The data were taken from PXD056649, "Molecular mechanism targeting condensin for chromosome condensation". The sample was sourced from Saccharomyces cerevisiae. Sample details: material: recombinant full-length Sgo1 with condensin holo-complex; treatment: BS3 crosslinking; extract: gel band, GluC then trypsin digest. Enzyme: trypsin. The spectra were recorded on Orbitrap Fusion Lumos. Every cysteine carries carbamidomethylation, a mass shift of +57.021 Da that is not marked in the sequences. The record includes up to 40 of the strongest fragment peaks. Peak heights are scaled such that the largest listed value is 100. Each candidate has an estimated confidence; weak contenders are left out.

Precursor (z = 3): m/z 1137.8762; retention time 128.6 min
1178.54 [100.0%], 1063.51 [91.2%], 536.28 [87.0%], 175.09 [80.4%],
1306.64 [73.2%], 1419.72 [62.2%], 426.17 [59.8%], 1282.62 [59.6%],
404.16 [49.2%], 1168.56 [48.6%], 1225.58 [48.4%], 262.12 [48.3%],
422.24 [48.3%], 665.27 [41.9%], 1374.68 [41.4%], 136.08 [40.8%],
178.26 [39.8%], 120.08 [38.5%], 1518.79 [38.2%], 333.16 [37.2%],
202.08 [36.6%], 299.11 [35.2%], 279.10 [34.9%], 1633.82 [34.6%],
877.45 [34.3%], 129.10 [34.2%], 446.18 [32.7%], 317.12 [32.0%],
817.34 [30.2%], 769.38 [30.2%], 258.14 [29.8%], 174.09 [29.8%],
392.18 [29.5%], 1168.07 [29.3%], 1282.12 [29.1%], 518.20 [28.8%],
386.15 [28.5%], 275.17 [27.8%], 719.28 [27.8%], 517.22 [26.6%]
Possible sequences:
#1 NSW(+15.99)NFALIDYFYDLDVLKDGENNINFQK [probable]
PTMs: oxidation on W3
Chemical formula: C157H223N37O49
Monoisotopic mass: 3410.6095 Da
Bonds covered: 17 of 27
Protein: Condensin complex subunit 2 (BRN1, P38170)
Protein positions: 47-74
Taxon: Saccharomyces cerevisiae
Precursor neutral mass: 3410.607 Da
Fragment assignments: 275.17 y2, 422.24 y3, 536.28 y4, 877.45 y7, 1063.51 y9, 1178.54 y10, 1306.64 y11, 1419.72 y12, 1518.79 y13, 1633.82 y14, 1168.07 y19 2+, 1225.58 y20 2+, 1282.12 y21 2+, 202.08 b2, 404.16 b3, 518.20 b4, 665.27 b5, 129.10 y1-H2O, 258.14 y2-NH3, 386.15 b3-H2O, 719.28 b6-NH3, 174.09 a2, 262.12 internal NF, 279.10 internal DY, 317.12 internal W(+15.99)N, 333.16 internal NFA, 392.18 internal IDY, 426.17 internal DYF, 120.08 imm F, 136.08 imm Y, 1168.56 y19 2+ isotope, 1282.62 y21 2+ isotope